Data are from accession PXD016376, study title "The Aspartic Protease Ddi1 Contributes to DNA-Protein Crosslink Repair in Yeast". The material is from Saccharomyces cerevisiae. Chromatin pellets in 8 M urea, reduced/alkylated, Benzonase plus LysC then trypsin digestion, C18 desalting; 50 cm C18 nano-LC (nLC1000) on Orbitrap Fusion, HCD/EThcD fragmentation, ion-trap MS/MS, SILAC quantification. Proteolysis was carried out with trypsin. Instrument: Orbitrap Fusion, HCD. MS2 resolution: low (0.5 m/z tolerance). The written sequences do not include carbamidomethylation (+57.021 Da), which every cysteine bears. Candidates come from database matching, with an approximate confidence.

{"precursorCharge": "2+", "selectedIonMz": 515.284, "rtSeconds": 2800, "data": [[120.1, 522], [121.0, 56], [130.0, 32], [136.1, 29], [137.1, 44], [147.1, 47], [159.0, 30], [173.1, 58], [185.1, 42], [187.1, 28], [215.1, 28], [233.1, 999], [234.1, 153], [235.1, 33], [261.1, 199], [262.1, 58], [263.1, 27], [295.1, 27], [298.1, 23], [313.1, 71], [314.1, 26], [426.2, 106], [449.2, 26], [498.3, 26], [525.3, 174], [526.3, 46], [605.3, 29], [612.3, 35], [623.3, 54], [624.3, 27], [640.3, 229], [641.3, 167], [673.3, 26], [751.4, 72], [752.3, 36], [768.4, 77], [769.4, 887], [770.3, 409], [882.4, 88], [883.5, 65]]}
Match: FIEDVLR(+10.01)Q
ID confidence: 99%
Modifications: a heavy SILAC label on R7; Explained intensity: 69%; Cleavages seen: 7 of 7; Source protein: Myosin light chain 1 (MLC1, P53141); Protein positions: 142-149; Organism: Saccharomyces cerevisiae; Measured neutral mass: 1028.553 Da; Stretches of unproven order: none
Labelled peaks:
y1+: 147.1
y2+: 313.1
y3+: 426.2
y4+: 525.3
y5+: 640.3
y6+: 769.4
y7+: 882.4
b2+: 261.1
b7+: 883.5
y1-NH3+: 130.0
y2-H2O+: 295.1
y5-NH3+: 623.3
y6-H2O+: 751.4
a2+: 233.1
y4+ isotope: 526.3
y5-NH3+ isotope: 624.3
y6+ isotope: 770.3